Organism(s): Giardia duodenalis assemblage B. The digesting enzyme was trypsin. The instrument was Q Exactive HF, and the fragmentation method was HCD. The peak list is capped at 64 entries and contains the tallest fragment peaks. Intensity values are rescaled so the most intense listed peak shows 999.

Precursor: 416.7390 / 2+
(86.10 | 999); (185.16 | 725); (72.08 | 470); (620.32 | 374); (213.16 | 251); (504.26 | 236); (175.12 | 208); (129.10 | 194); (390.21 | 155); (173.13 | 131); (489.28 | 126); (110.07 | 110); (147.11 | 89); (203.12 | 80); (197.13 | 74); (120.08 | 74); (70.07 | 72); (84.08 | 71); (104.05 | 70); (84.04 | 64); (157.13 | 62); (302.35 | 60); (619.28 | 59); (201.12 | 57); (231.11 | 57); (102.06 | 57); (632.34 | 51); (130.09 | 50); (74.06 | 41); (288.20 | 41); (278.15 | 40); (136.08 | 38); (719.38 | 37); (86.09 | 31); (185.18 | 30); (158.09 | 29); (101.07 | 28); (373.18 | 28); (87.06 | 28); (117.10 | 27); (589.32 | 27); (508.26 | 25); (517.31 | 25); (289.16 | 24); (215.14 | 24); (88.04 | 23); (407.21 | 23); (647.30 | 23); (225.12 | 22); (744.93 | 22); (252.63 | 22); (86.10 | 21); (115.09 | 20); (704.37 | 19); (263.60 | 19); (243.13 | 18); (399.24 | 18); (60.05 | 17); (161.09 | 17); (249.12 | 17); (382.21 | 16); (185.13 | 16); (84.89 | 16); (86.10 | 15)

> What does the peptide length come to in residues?
8 amino acid residues.

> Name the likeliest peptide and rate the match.
IVMVTGGR
Certainty: 99%

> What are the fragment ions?
* 72.08 = imm. V
* 74.06 = imm. T
* 86.10 = imm. L/I
* 104.05 = imm. M
* 158.09 = y1-NH3
* 173.13 = internal-VT-CO
* 175.12 = y1
* 185.16 = a2
* 201.12 = internal-VT
* 203.12 = internal-VM-CO
* 213.16 = b2
* 231.11 = internal-VM
* 289.16 = y3
* 373.18 = y4-NH3
* 390.21 = y4
* 489.28 = y5
* 620.32 = y6
* 719.38 = y7

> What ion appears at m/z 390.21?
m/z 390.21 is identified as y4, representing the last 4 residues (TGGR), charge 1+.